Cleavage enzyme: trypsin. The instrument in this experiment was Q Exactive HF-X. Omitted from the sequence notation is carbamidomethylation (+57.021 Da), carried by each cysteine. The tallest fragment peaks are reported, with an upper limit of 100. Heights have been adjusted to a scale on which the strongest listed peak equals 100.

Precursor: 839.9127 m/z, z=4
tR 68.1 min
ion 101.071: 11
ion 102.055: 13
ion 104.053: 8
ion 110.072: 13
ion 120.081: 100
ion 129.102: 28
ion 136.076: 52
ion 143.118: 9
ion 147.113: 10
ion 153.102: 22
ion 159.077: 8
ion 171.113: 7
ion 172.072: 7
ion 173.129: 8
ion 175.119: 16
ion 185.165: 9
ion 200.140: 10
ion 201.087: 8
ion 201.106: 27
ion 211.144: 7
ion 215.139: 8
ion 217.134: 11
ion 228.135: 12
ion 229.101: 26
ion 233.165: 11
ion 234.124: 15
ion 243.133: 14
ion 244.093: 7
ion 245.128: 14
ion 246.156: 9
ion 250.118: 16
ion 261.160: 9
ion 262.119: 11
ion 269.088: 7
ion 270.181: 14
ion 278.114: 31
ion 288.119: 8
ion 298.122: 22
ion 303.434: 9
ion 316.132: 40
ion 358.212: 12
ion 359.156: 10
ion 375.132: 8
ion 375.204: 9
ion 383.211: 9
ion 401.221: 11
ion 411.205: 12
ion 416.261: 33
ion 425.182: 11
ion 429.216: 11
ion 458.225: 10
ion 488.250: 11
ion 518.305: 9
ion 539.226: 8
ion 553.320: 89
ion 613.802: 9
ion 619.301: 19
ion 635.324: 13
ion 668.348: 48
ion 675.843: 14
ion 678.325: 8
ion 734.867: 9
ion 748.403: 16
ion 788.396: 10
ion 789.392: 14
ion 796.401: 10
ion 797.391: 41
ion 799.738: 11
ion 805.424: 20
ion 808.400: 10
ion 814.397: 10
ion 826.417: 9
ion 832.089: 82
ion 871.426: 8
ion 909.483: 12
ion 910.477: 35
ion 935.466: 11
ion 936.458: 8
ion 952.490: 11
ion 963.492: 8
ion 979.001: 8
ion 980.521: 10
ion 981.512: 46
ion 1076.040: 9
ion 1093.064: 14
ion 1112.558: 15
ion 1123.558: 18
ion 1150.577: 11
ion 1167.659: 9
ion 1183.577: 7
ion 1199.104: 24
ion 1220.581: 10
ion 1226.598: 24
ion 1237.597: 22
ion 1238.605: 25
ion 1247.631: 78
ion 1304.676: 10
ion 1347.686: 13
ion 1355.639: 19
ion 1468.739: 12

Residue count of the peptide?
Its length is 29 residues.

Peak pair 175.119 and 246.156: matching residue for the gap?
Observed difference: 71.037. Matching residue: alanine (A). Residue mass: 71.037.

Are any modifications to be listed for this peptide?
Yes, report deamidation on N24.

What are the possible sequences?
FPLYNLGFGNNLNYNFLENMALEN[+0.9840]HGLAR (95%)

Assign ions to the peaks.
E immonium = 102.055; M immonium = 104.053; H immonium = 110.072; F immonium = 120.081; Y immonium = 136.076; internal LG-28 = 143.118; internal LG = 171.113; internal GN = 172.072; y1 = 175.119; internal NL-28 = 200.140; internal PL = 211.144; internal LE-28 = 215.139; a2 = 217.134; internal NL = 228.135; internal FL-28 = 233.165; internal NF-28 = 234.124; internal LE = 243.133; internal EN = 244.093; b2 = 245.128; y2 = 246.156; internal YN-28 = 250.118; internal FL = 261.160; internal NF = 262.119; internal YN = 278.114; b3 = 358.212; internal ENM = 375.132; internal NFL = 375.204; y4 = 416.261; internal YNF = 425.182; internal PLYN = 488.250; internal NYNF = 539.226; y5 = 553.320; y11^2 = 613.802; b5 = 635.324; y6 = 668.348; y12^2 = 678.325; y13^2 = 734.867; b6 = 748.403; b7-17 = 788.396; y7 = 797.391; b7 = 805.424; y14^2 = 808.400; y8 = 910.477; b8-17 = 935.466; b8 = 952.490; y9-18 = 963.492; y9 = 981.512; y10 = 1112.558; b10 = 1123.558; b11-17 = 1220.581; y11 = 1226.598; b11 = 1237.597; b11 isotope = 1238.605; y12 = 1355.639; y13 = 1468.739

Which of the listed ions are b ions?
b2, b3, b5, b6, b7, b8, b10 and b11.

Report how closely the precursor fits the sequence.
That is an error of +3.9 ppm, since the calculated m/z is 839.9094.